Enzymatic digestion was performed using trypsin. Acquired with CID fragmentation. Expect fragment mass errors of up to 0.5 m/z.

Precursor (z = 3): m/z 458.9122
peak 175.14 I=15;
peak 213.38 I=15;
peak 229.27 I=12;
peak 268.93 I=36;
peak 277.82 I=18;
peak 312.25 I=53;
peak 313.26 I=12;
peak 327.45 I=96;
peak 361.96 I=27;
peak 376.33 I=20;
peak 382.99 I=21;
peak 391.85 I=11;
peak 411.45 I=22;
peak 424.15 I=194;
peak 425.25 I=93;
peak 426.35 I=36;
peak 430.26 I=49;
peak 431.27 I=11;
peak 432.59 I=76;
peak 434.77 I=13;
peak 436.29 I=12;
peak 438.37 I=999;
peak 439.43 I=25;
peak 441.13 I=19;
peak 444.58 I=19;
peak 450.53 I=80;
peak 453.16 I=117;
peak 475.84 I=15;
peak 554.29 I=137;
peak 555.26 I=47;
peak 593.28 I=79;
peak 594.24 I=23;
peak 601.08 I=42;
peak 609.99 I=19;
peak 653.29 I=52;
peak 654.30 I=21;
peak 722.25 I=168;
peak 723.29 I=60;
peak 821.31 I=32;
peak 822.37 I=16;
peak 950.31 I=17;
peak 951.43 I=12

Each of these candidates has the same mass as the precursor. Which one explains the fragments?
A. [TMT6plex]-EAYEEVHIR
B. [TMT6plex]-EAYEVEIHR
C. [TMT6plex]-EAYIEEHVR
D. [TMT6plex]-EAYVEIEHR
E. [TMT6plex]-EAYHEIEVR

Best fit: B

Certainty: confident, 99%
Peak annotations:
312.25 → y2
425.25 → y3
554.29 → y4
653.29 → y5
327.45 → y5^2
430.26 → b2
593.28 → b3
722.25 → b4
361.96 → b4^2
821.31 → b5
411.45 → b5^2
601.08 → b8^2
453.16 → precursor-H2O^3
426.35 → y3 M+1
431.27 → b2 M+1
555.26 → y4 M+1
594.24 → b3 M+1
654.30 → y5 M+1
723.29 → b4 M+1
822.37 → b5 M+1